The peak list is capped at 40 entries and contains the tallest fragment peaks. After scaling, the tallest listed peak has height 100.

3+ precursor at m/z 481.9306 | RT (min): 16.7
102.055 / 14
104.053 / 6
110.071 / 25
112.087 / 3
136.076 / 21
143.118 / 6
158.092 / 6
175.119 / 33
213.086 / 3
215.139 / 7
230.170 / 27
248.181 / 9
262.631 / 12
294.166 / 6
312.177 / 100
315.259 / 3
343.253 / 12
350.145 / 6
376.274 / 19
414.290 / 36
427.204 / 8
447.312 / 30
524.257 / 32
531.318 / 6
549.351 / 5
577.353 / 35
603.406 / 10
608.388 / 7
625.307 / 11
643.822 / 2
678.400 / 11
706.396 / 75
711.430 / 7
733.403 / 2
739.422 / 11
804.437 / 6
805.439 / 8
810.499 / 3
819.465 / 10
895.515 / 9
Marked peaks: [(175.119, "y1 +R"), (312.177, "y2 +H"), (427.204, "y3 +D"), (524.257, "y4 +P"), (262.631, "y4^2"), (625.307, "y5 +T"), (343.253, "b1 +(tmt)-L"), (414.290, "b2 +A"), (577.353, "b3 +Y"), (706.396, "b4 +E"), (158.092, "y1-17"), (294.166, "y2-18"), (315.259, "a1"), (678.400, "a4"), (213.086, "int(PD)"), (215.139, "int(IT)"), (350.145, "int(PDH)"), (102.055, "imm. E"), (110.071, "imm. H"), (112.087, "imm. R-17"), (136.076, "imm. Y"), (230.170, "intact tag")]
Putative peptide: (tmt)-LAYEITPDHR [secure, 99%]
Mods: a TMT 6/10/11-plex tag on the N-terminus
Molecular formula: C62[13C]4H103N16[15N]O19
Monoisotopic mass: 1442.7721 Da
Precursor mass error: -1.5 ppm
Intensity explained: 76%
Backbone bonds with an ion: 9 of 9
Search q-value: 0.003
Measured neutral mass: 1442.770 Da
Specificity: one end was not made by the enzyme

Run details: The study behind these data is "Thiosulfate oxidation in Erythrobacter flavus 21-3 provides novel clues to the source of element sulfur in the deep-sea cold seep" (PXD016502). organism=Qipengyuania flava. Conditions of this sample: strain: 21-3; genome: CP032228; material: cells; genotype: wild type; medium: 2216E marine broth in artificial seawater. The peptides come from proteins digested with trypsin. Instrument: Q Exactive Plus, HCD.